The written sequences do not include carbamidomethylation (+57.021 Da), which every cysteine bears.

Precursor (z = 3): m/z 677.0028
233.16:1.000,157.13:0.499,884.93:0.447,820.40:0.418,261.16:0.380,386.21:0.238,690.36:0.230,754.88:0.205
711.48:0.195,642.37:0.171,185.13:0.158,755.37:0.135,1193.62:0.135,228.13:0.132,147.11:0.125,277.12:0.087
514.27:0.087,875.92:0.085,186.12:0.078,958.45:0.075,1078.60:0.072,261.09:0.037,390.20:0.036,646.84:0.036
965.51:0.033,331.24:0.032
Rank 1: LFEMESVDLEFRSDALK
Certainty: firm
PTMs: none
Chemical formula: C90H141N21O30S
Backbone bonds with an ion: 11 of 16
Observed mass: 2027.987 Da
Annotated peaks:
y1 +K	147.11
y3 +AL	331.24
y8	965.51
y9 +L	1078.60
y10 +D	1193.62
y11²⁺ +V	646.84
y12²⁺ +S	690.36
y13²⁺ +E	754.88
y14²⁺ +M	820.40
y15²⁺ +E	884.93
y16²⁺ +F	958.45
b2 +LF	261.16
b3 +E	390.20
y15-H2O²⁺	875.92
a2	233.16
int AL-CO	157.13
int AL	185.13
int EM	261.09
int FE	277.12

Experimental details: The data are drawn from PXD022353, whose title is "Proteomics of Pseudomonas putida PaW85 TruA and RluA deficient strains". The material is from Pseudomonas putida KT2440. Proteins were cut into peptides with trypsin. Spectra from LTQ Orbitrap XL.